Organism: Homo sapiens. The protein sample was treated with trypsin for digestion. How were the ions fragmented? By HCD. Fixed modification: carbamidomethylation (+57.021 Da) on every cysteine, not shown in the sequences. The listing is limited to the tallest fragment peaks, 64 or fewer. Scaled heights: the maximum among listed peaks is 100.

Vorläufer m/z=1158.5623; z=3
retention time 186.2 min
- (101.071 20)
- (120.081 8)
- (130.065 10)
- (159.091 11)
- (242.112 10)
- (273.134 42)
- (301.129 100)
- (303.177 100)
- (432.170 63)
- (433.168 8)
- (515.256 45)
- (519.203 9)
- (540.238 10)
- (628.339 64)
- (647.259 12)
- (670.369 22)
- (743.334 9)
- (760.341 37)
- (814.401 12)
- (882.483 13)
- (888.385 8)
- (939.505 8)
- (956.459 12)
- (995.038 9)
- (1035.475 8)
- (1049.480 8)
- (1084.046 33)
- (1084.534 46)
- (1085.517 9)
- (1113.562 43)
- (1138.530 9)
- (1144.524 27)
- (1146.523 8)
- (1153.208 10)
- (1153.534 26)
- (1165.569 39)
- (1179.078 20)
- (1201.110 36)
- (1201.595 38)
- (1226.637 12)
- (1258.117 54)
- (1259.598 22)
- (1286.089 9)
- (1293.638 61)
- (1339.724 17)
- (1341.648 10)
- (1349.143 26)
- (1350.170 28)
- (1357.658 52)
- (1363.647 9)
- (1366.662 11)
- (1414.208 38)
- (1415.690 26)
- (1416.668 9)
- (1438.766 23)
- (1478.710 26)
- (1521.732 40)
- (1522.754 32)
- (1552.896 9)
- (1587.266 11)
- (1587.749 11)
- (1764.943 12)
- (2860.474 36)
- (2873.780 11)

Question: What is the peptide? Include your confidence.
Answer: NWMSQLQANAYCENPDIVLIGNKADLPDQR
Probability correct: 99%

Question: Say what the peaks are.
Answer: imm Q 101.071; imm W 159.091; a2+ 273.134; b2+ 301.129; y2+ 303.177; b3+ 432.170; y4+ 515.256; b4+ 519.203; y5+ 628.339; b5+ 647.259; y12++ 670.369; b6+ 760.341; y7+ 814.401; y16++ 882.483; y17++ 939.505; y18-H2O++ 995.038; y19++ 1084.046; y10+ 1113.562; b10+ 1144.524; y20++ 1165.569; y21++ 1201.110; y11+ 1226.637; y22++ 1258.117; y23++ 1293.638; y12+ 1339.724; y24-NH3++ 1349.143; y24++ 1357.658; y25++ 1414.208; y27++ 1521.732; y28++ 1587.266

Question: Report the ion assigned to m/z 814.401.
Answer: The ion y7+ accounts for m/z 814.401: the last 7 residues (ADLPDQR), charge 1+.

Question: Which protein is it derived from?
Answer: Ras-related protein Rab-27B (RAB27B, O00194), residues 112 to 141.

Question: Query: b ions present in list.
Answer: b2, b3, b4, b5, b6 and b10.

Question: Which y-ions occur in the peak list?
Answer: y2, y4, y5, y7, y10, y11, y12, y16, y17, y19, y20, y21, y22, y23, y24, y25, y27 and y28.